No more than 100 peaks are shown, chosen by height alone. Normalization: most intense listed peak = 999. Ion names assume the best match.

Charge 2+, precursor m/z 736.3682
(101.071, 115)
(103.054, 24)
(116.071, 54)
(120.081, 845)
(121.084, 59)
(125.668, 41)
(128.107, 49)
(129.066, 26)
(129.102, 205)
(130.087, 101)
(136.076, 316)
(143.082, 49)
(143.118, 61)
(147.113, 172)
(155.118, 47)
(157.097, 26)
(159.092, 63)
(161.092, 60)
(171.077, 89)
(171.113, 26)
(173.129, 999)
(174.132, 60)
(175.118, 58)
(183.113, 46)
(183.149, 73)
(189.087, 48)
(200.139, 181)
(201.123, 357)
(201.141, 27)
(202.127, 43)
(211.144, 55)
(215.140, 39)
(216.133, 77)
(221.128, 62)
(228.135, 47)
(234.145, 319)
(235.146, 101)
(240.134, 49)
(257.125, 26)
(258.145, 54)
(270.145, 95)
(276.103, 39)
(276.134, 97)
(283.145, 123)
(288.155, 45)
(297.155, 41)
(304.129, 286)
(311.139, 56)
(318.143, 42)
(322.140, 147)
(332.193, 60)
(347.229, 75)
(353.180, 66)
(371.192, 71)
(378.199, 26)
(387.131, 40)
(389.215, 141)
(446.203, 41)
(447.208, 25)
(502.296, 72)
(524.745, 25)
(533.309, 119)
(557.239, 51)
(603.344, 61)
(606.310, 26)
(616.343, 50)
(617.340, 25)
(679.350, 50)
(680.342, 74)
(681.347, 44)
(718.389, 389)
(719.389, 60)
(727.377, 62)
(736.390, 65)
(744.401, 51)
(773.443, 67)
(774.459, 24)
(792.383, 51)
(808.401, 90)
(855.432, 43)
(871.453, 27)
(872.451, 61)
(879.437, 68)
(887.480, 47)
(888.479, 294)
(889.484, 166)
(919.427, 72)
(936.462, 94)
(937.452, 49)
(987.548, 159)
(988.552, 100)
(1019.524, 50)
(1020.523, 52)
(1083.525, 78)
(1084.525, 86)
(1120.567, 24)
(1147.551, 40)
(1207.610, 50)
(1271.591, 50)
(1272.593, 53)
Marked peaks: 147.113: y1 +K, 234.145: y2 +S, 347.229: y3 +I, 533.309: y4 +W, 680.342: y5 +M[Oxidation], 808.401: y6 +Q, 936.462: y7 +Q, 1083.525: y8 +F, 201.123: b2 +SL, 288.155: b3 +S, 792.383: b7, 129.102: y1-H2O, 130.087: y1-NH3, 216.133: y2-H2O, 616.343: y5-CH4SO, 744.401: y6-CH4SO, 919.427: y7-NH3, 1019.524: y8-CH4SO, 1207.610: y10-CH4SO, 183.113: b2-H2O, 270.145: b3-H2O, 371.192: b4-H2O, 173.129: a2, 161.092: internal ST-CO, 171.077: internal ST-H2O, 189.087: internal ST, 257.125: internal QQ, 276.103: internal QM[Oxidation], 276.134: internal FQ, 447.208: internal M[Oxidation]WI, 101.071: imm. Q, 120.081: imm. F, 159.092: imm. W, 121.084: imm. F iso1, 174.132: a2 iso1, 202.127: b2 iso1, 235.146: y2 iso1, 617.340: y5-CH4SO iso1, 681.347: y5 iso1, 1020.523: y8-CH4SO iso1, 1084.525: y8 iso1
Rank 1: SLSTFQQM[Oxidation]WISK
Confidence in the match: very strong
Molecular formula: C66H102N16O20S
Explained intensity: 53%
Cleavage: one end was not made by the enzyme

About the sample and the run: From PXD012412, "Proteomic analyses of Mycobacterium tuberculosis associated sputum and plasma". The study covers Mycobacterium tuberculosis and Homo sapiens. Recorded for this sample: extract: FASP tryptic digest. Digestion enzyme: trypsin. Spectra were recorded on Q Exactive using HCD fragmentation.